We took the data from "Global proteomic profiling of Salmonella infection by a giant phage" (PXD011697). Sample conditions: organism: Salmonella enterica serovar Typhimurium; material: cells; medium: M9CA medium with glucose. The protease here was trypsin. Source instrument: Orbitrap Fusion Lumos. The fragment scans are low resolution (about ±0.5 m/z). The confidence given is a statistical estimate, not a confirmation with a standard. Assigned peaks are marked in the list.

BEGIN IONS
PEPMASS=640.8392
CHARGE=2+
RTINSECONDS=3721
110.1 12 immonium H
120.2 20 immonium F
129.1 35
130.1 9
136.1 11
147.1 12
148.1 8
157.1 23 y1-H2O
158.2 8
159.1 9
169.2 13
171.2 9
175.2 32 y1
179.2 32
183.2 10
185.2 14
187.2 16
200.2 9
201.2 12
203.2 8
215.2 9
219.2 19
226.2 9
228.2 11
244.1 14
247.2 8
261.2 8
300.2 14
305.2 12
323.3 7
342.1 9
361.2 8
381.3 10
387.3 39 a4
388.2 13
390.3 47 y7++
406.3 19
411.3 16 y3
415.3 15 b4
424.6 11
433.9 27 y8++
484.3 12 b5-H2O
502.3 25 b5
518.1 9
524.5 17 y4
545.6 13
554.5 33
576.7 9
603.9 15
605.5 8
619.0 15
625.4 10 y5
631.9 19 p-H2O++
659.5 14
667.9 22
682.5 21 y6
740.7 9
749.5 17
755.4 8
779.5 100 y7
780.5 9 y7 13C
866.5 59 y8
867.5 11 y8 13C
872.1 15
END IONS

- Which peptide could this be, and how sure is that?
  (-17.03)-QFGVSPGTIHVR [98%]

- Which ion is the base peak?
  mz=779.5; ion=y7; description=the last 7 residues (PGTIHVR), charge 1+